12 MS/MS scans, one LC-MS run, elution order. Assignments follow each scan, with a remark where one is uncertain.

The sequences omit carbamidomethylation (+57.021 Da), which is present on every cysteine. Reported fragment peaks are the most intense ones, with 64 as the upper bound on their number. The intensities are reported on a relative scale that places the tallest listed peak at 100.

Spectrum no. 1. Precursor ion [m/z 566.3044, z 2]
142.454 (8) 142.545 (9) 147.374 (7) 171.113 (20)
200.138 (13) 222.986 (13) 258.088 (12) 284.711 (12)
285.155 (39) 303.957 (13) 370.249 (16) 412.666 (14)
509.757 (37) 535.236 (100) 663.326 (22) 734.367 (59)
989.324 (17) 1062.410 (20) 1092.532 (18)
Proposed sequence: LGNLAKPCMK
Reliability: 0.99
PTMs: only the fixed ones
Cleavages seen: 6 of 9
Interpreted peaks:
142.454 (8)[unknown] 142.545 (9)[unknown] 147.374 (7)[unknown] 171.113 (20)[b2]
200.138 (13)[internal AK] 222.986 (13)[unknown] 258.088 (12)[internal PC] 284.711 (12)[unknown]
285.155 (39)[b3] 303.957 (13)[unknown] 370.249 (16)[unknown] 412.666 (14)[unknown]
509.757 (37)[y9(2+)] 535.236 (100)[y4] 663.326 (22)[y5] 734.367 (59)[y6]
989.324 (17)[unknown] 1062.410 (20)[unknown] 1092.532 (18)[unknown]

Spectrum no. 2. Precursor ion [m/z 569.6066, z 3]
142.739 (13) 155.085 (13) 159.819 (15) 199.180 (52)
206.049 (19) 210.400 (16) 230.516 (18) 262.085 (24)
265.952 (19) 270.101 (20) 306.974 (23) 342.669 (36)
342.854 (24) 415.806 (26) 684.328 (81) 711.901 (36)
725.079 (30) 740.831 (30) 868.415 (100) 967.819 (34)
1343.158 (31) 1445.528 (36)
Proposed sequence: ILM(+15.99)NYTSPSPHDSTK
Reliability: 0.60
Interpreted peaks:
142.739 (13)[unknown] 155.085 (13)[unknown] 159.819 (15)[unknown] 199.180 (52)[a2]
206.049 (19)[unknown] 210.400 (16)[unknown] 230.516 (18)[unknown] 262.085 (24)[internal M(+15.99)N]
265.952 (19)[unknown] 270.101 (20)[unknown] 306.974 (23)[unknown] 342.669 (36)[y6(2+)]
342.854 (24)[unknown] 415.806 (26)[unknown] 684.328 (81)[y6] 711.901 (36)[unknown]
725.079 (30)[unknown] 740.831 (30)[y13(2+)] 868.415 (100)[y8] 967.819 (34)[unknown]
1343.158 (31)[unknown] 1445.528 (36)[unknown]

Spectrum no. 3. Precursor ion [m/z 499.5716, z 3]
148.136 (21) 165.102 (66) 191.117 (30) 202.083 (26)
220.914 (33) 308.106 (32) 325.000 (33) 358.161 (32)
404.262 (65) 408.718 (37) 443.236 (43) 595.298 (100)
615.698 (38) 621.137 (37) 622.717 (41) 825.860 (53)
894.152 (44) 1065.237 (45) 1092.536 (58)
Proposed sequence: FCPCGGSIVDTRK
Reliability: 0.90
PTMs: only the fixed ones
Cleavages seen: 3 of 12
Interpreted peaks:
148.136 (21)[unknown] 165.102 (66)[unknown] 191.117 (30)[unknown] 202.083 (26)[internal GGS]
220.914 (33)[unknown] 308.106 (32)[b2] 325.000 (33)[unknown] 358.161 (32)[unknown]
404.262 (65)[y3] 408.718 (37)[unknown] 443.236 (43)[unknown] 595.298 (100)[y11(2+)]
615.698 (38)[unknown] 621.137 (37)[unknown] 622.717 (41)[unknown] 825.860 (53)[unknown]
894.152 (44)[unknown] 1065.237 (45)[unknown] 1092.536 (58)[y10]

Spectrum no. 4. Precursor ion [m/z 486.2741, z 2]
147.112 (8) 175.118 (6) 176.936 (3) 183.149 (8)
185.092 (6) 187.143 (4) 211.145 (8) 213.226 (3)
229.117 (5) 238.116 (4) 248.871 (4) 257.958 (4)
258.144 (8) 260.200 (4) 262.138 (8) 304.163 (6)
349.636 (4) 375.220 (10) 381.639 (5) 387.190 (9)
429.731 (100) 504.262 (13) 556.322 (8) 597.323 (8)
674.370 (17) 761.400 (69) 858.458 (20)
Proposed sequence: LPSAVEIDK
Reliability: 0.99
PTMs: none
Cleavages seen: 7 of 8
Interpreted peaks:
147.112 (8)[y1] 175.118 (6)[unknown] 176.936 (3)[unknown] 183.149 (8)[a2]
185.092 (6)[internal PS] 187.143 (4)[unknown] 211.145 (8)[b2] 213.226 (3)[unknown]
229.117 (5)[internal VE] 238.116 (4)[unknown] 248.871 (4)[unknown] 257.958 (4)[unknown]
258.144 (8)[internal SAV] 260.200 (4)[unknown] 262.138 (8)[y2] 304.163 (6)[unknown]
349.636 (4)[unknown] 375.220 (10)[y3] 381.639 (5)[unknown] 387.190 (9)[unknown]
429.731 (100)[y8(2+)] 504.262 (13)[y4] 556.322 (8)[unknown] 597.323 (8)[b6]
674.370 (17)[y6] 761.400 (69)[y7] 858.458 (20)[y8]

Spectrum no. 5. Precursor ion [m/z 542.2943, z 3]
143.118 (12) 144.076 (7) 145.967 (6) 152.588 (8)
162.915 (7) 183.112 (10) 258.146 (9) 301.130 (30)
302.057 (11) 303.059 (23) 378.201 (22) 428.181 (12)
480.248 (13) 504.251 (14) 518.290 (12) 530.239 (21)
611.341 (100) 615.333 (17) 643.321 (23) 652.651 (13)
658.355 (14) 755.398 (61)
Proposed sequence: YHASAIKVPGPEVEK
Reliability: 0.90
PTMs: none
Cleavages seen: 4 of 14
Interpreted peaks:
143.118 (12)[unknown] 144.076 (7)[unknown] 145.967 (6)[unknown] 152.588 (8)[unknown]
162.915 (7)[unknown] 183.112 (10)[unknown] 258.146 (9)[y2-H2O] 301.130 (30)[b2]
302.057 (11)[unknown] 303.059 (23)[unknown] 378.201 (22)[y7(2+)] 428.181 (12)[unknown]
480.248 (13)[internal PGPEV] 504.251 (14)[unknown] 518.290 (12)[unknown] 530.239 (21)[b5]
611.341 (100)[unknown] 615.333 (17)[unknown] 643.321 (23)[b6] 652.651 (13)[unknown]
658.355 (14)[unknown] 755.398 (61)[y7]

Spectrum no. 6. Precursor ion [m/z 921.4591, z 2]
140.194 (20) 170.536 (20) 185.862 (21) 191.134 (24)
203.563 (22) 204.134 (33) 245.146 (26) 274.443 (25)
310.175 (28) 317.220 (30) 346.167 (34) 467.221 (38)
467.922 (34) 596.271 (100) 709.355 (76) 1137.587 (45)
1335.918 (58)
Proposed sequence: ITDHELIEGESTEALGK
Reliability: 0.90
PTMs: none
Cleavages seen: 4 of 16
Interpreted peaks:
140.194 (20)[unknown] 170.536 (20)[unknown] 185.862 (21)[unknown] 191.134 (24)[unknown]
203.563 (22)[unknown] 204.134 (33)[y2] 245.146 (26)[unknown] 274.443 (25)[unknown]
310.175 (28)[unknown] 317.220 (30)[y3] 346.167 (34)[unknown] 467.221 (38)[unknown]
467.922 (34)[unknown] 596.271 (100)[b5] 709.355 (76)[b6] 1137.587 (45)[unknown]
1335.918 (58)[unknown]

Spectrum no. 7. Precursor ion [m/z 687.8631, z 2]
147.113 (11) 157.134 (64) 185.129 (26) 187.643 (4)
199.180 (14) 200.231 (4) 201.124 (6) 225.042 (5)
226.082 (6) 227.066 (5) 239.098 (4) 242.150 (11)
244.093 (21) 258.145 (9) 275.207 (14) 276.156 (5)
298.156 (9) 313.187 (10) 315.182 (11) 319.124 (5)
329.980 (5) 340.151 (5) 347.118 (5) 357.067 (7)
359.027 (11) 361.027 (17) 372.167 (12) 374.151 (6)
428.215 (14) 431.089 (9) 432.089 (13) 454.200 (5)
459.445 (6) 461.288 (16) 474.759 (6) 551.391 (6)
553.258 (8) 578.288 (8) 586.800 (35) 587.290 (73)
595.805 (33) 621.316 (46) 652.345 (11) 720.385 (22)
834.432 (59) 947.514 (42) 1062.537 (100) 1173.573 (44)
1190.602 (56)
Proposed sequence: ALQDLNVCWKK
Reliability: 0.99
PTMs: only the fixed ones
Cleavages seen: 10 of 10
Interpreted peaks:
147.113 (11)[y1] 157.134 (64)[a2] 185.129 (26)[b2] 187.643 (4)[unknown]
199.180 (14)[unknown] 200.231 (4)[unknown] 201.124 (6)[unknown] 225.042 (5)[unknown]
226.082 (6)[unknown] 227.066 (5)[unknown] 239.098 (4)[unknown] 242.150 (11)[internal LQ]
244.093 (21)[internal QD] 258.145 (9)[unknown] 275.207 (14)[y2] 276.156 (5)[unknown]
298.156 (9)[unknown] 313.187 (10)[b3] 315.182 (11)[internal WK] 319.124 (5)[internal CW-CO]
329.980 (5)[unknown] 340.151 (5)[unknown] 347.118 (5)[internal CW] 357.067 (7)[unknown]
359.027 (11)[unknown] 361.027 (17)[unknown] 372.167 (12)[unknown] 374.151 (6)[internal NVC]
428.215 (14)[b4] 431.089 (9)[unknown] 432.089 (13)[unknown] 454.200 (5)[unknown]
459.445 (6)[unknown] 461.288 (16)[y3] 474.759 (6)[unknown] 551.391 (6)[unknown]
553.258 (8)[unknown] 578.288 (8)[unknown] 586.800 (35)[y9-H2O(2+)] 587.290 (73)[y9-NH3(2+)]
595.805 (33)[y9(2+)] 621.316 (46)[y4] 652.345 (11)[y10(2+)] 720.385 (22)[y5]
834.432 (59)[y6] 947.514 (42)[y7] 1062.537 (100)[y8] 1173.573 (44)[y9-NH3]
1190.602 (56)[y9]

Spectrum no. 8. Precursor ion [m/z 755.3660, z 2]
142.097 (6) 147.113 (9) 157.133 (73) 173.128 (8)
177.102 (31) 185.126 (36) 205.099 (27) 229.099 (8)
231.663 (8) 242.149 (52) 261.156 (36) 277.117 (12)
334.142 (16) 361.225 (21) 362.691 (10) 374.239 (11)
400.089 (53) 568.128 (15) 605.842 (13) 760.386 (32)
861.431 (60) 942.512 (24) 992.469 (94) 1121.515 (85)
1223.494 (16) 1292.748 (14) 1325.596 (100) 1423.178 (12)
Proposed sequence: ALGFEMTEEQINK
Reliability: 0.99
PTMs: none
Cleavages seen: 9 of 12
Interpreted peaks:
142.097 (6)[unknown] 147.113 (9)[y1] 157.133 (73)[a2] 173.128 (8)[unknown]
177.102 (31)[internal GF-CO] 185.126 (36)[b2] 205.099 (27)[internal GF] 229.099 (8)[unknown]
231.663 (8)[unknown] 242.149 (52)[b3] 261.156 (36)[y2] 277.117 (12)[internal FE]
334.142 (16)[internal GFE] 361.225 (21)[unknown] 362.691 (10)[unknown] 374.239 (11)[y3]
400.089 (53)[unknown] 568.128 (15)[unknown] 605.842 (13)[unknown] 760.386 (32)[y6]
861.431 (60)[y7] 942.512 (24)[unknown] 992.469 (94)[y8] 1121.515 (85)[y9]
1223.494 (16)[unknown] 1292.748 (14)[unknown] 1325.596 (100)[y11] 1423.178 (12)[unknown]

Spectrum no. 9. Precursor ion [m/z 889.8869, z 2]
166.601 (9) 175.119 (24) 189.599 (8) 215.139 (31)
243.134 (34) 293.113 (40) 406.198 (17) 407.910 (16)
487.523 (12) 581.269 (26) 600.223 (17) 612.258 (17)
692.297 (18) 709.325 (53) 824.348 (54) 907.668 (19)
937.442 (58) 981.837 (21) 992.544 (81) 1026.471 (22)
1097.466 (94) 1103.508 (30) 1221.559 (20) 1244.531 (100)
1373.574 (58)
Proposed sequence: ELYEFCLDQGYADR
Reliability: 0.99
PTMs: only the fixed ones
Cleavages seen: 9 of 13
Interpreted peaks:
166.601 (9)[unknown] 175.119 (24)[y1] 189.599 (8)[unknown] 215.139 (31)[a2]
243.134 (34)[b2] 293.113 (40)[internal YE] 406.198 (17)[b3] 407.910 (16)[unknown]
487.523 (12)[unknown] 581.269 (26)[y5] 600.223 (17)[unknown] 612.258 (17)[unknown]
692.297 (18)[y6-NH3] 709.325 (53)[y6] 824.348 (54)[y7] 907.668 (19)[unknown]
937.442 (58)[y8] 981.837 (21)[unknown] 992.544 (81)[unknown] 1026.471 (22)[unknown]
1097.466 (94)[y9] 1103.508 (30)[unknown] 1221.559 (20)[unknown] 1244.531 (100)[y10]
1373.574 (58)[y11]

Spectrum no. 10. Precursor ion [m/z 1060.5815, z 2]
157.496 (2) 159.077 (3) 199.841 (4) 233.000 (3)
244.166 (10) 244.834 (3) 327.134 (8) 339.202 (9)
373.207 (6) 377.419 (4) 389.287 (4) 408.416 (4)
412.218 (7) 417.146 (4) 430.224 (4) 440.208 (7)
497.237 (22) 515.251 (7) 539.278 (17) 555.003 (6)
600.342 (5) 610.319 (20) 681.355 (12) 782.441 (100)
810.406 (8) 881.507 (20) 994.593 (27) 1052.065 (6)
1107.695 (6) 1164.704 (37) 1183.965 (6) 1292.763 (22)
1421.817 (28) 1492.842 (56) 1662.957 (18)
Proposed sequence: EGTGLGIAEQGILVPLQAEPK
Reliability: 0.99
PTMs: none
Cleavages seen: 12 of 20
Interpreted peaks:
157.496 (2)[unknown] 159.077 (3)[a2] 199.841 (4)[unknown] 233.000 (3)[unknown]
244.166 (10)[y2] 244.834 (3)[unknown] 327.134 (8)[b4-H2O] 339.202 (9)[internal PLQ]
373.207 (6)[y3] 377.419 (4)[unknown] 389.287 (4)[unknown] 408.416 (4)[unknown]
412.218 (7)[unknown] 417.146 (4)[unknown] 430.224 (4)[unknown] 440.208 (7)[b5-H2O]
497.237 (22)[b6-H2O] 515.251 (7)[b6] 539.278 (17)[unknown] 555.003 (6)[unknown]
600.342 (5)[unknown] 610.319 (20)[b7-H2O] 681.355 (12)[b8-H2O] 782.441 (100)[y7]
810.406 (8)[b9-H2O] 881.507 (20)[y8] 994.593 (27)[y9] 1052.065 (6)[precursor-NH3(2+)]
1107.695 (6)[y10] 1164.704 (37)[y11] 1183.965 (6)[unknown] 1292.763 (22)[y12]
1421.817 (28)[y13] 1492.842 (56)[y14] 1662.957 (18)[y16]

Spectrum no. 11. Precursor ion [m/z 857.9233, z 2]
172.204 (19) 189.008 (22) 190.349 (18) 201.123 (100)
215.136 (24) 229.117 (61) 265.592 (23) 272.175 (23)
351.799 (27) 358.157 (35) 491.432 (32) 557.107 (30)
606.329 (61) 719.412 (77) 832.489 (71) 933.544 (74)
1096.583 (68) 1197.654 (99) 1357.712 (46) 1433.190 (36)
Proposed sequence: DLECTYTIICSIVK
Reliability: 0.99
PTMs: only the fixed ones
Cleavages seen: 7 of 13
Interpreted peaks:
172.204 (19)[unknown] 189.008 (22)[unknown] 190.349 (18)[unknown] 201.123 (100)[a2]
215.136 (24)[unknown] 229.117 (61)[b2] 265.592 (23)[unknown] 272.175 (23)[unknown]
351.799 (27)[unknown] 358.157 (35)[b3] 491.432 (32)[unknown] 557.107 (30)[unknown]
606.329 (61)[y5] 719.412 (77)[y6] 832.489 (71)[y7] 933.544 (74)[y8]
1096.583 (68)[unknown] 1197.654 (99)[y10] 1357.712 (46)[y11] 1433.190 (36)[unknown]

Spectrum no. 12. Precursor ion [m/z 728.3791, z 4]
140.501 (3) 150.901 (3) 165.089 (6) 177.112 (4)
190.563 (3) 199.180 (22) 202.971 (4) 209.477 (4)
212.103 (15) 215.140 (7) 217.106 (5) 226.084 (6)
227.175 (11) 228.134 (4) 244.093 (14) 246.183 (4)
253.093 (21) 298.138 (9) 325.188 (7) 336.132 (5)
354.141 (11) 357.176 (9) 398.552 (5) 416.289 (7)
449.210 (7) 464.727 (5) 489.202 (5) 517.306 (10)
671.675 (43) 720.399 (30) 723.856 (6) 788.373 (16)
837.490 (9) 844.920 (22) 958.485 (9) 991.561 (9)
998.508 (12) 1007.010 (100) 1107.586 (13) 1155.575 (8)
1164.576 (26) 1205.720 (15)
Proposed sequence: ILNEIDSLPNILEEIAKEDEDKQNK
Reliability: 0.90
PTMs: none
Cleavages seen: 8 of 24
Interpreted peaks:
140.501 (3)[unknown] 150.901 (3)[unknown] 165.089 (6)[unknown] 177.112 (4)[unknown]
190.563 (3)[unknown] 199.180 (22)[a2] 202.971 (4)[unknown] 209.477 (4)[unknown]
212.103 (15)[internal PN] 215.140 (7)[unknown] 217.106 (5)[unknown] 226.084 (6)[internal NE-H2O]
227.175 (11)[b2] 228.134 (4)[internal LN] 244.093 (14)[internal NE] 246.183 (4)[unknown]
253.093 (21)[unknown] 298.138 (9)[unknown] 325.188 (7)[internal LPN] 336.132 (5)[unknown]
354.141 (11)[unknown] 357.176 (9)[internal LNE] 398.552 (5)[unknown] 416.289 (7)[unknown]
449.210 (7)[unknown] 464.727 (5)[unknown] 489.202 (5)[unknown] 517.306 (10)[y4]
671.675 (43)[y17(3+)] 720.399 (30)[unknown] 723.856 (6)[y12(2+)] 788.373 (16)[y13(2+)]
837.490 (9)[unknown] 844.920 (22)[y14(2+)] 958.485 (9)[y16(2+)] 991.561 (9)[unknown]
998.508 (12)[unknown] 1007.010 (100)[y17(2+)] 1107.586 (13)[unknown] 1155.575 (8)[y20-H2O(2+)]
1164.576 (26)[y20(2+)] 1205.720 (15)[unknown]

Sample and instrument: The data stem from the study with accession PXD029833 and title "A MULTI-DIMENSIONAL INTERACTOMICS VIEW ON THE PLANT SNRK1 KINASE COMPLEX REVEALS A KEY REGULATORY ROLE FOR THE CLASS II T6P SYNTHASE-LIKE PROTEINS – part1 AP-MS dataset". The sample was prepared from Arabidopsis thaliana. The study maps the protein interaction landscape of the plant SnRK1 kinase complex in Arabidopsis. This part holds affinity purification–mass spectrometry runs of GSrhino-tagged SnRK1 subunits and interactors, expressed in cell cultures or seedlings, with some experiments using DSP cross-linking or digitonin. Digest: trypsin.